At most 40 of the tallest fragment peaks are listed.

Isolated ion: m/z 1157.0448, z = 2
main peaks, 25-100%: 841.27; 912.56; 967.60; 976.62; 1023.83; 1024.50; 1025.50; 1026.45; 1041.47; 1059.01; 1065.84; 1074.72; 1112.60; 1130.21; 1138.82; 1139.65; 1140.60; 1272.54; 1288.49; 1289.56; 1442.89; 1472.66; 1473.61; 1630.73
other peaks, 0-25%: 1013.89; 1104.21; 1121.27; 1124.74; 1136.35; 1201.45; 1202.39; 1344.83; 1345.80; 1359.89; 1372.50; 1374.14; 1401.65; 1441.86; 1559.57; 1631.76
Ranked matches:
- LPSNVDQSALSC(+57.02)SLSADGMLTF [0.90]
Mods: carbamidomethylation on C12
Monoisotopic mass: 2312.0664 Da
Precursor mass error: +3.7 ppm
Explained intensity: 45%
Bond coverage: 7 of 21
Source protein: Alpha-crystallin A chain (CRYAA, P02489)
Position in protein: 120-141
Taxon: Homo sapiens
Termini: one end was not made by the enzyme
Order taken from the database: L1-Q7, S13-A16, D17-F22
Matched peaks: 841.27 is y8 or b8, 1025.50 is b10, 1026.45 is b10 iso1, 1041.47 is y10, 1112.60 is b11, 1201.45 is y11, 1272.54 is b12, 1288.49 is y12, 1289.56 is y12 iso1, 1401.65 is y13, 1472.66 is y14, 1473.61 is y14 iso1, 1559.57 is y15, 1630.73 is b16, 1631.76 is b16 iso1

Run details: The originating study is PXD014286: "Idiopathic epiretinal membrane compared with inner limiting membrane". The sample is from Homo sapiens. Digestion of the proteins employed trypsin. Acquisition: CID on Orbitrap Fusion. Fragment tolerance: 0.5 m/z.